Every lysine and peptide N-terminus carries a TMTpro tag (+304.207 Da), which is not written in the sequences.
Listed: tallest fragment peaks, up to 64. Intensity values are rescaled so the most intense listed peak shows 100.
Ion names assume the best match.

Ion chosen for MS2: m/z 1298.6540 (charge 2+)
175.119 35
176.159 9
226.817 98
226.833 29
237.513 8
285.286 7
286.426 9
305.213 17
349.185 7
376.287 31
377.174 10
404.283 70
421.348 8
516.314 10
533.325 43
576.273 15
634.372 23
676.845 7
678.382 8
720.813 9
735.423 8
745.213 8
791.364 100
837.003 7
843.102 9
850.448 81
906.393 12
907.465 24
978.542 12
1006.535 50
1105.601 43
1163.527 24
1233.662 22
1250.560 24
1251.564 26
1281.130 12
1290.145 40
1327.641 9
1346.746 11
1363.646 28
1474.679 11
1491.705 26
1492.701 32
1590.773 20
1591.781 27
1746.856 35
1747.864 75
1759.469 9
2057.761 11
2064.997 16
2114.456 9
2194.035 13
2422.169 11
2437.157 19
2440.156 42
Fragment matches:
- 175.119: y1 +R
- 377.174: y3 +SD
- 576.273: y5 +AQ
- 791.364: y7 +SQ
- 906.393: y8 +D
- 1163.527: y11 +GTV
- 1250.560: y12 +S
- 1363.646: y13 +L
- 1491.705: y14 +Q
- 1590.773: y15 +V
- 1746.856: y17 +GV
- 404.283: b1 +V
- 533.325: b2 +E
- 634.372: b3 +T
- 735.423: b4 +T
- 850.448: b5 +D
- 907.465: b6 +G
- 1006.535: b7 +V
- 1105.601: b8 +V
- 1233.662: b9 +Q
- 1346.746: b10 +L
- 2422.169: b21
- 1474.679: y14-NH3
- 376.287: a1
- 978.542: a7
- 1290.145: precursor-NH3^2+
- 305.213: cleaved tag
- 1251.564: y12 13C
- 1492.701: y14 13C
- 1591.781: y15 13C
Rank 1: VETTDGVVQLSGTVDSQAQSDR, probability 0.99
Modified residues: only the fixed ones | Formula: C100[13C]7H179N29[15N]2O43 | Theoretical neutral mass: 2595.2949 Da | Precursor mass error: -0.5 ppm | Share of listed intensity explained: 67% | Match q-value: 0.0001

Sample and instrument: Protease for the digest: trypsin. Spectra were acquired on Orbitrap Fusion Lumos.